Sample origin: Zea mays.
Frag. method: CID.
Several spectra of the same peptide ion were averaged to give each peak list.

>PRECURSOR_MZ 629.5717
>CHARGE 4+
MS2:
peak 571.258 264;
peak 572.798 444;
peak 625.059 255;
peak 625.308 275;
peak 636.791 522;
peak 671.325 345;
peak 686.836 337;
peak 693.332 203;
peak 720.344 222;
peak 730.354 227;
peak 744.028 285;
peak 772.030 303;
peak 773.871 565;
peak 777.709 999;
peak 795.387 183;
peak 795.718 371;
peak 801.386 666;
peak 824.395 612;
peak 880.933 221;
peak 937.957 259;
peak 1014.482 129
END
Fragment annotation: y10++ (572.798), precursor-H2O++++ (625.059), precursor-NH3++++ (625.308), y18+++ (671.325), y12++ (686.836), y19+++ (720.344), y13++ (730.354), y20+++ (744.028), y14++ (773.871), y21+++ (777.709), y22+++ (801.386), y15++ (824.395), y16++ (880.933), y17++ (937.957), y9-NH3+ (1014.482)
Interpretation: LATAFHNLTSSNNLSSSLDRPNR
Confidence in the match: 0.99
Mods: none | Molecular formula: C105H171N35O37 | Calculated monoisotopic mass: 2514.2575 Da | Bond coverage: 12 of 22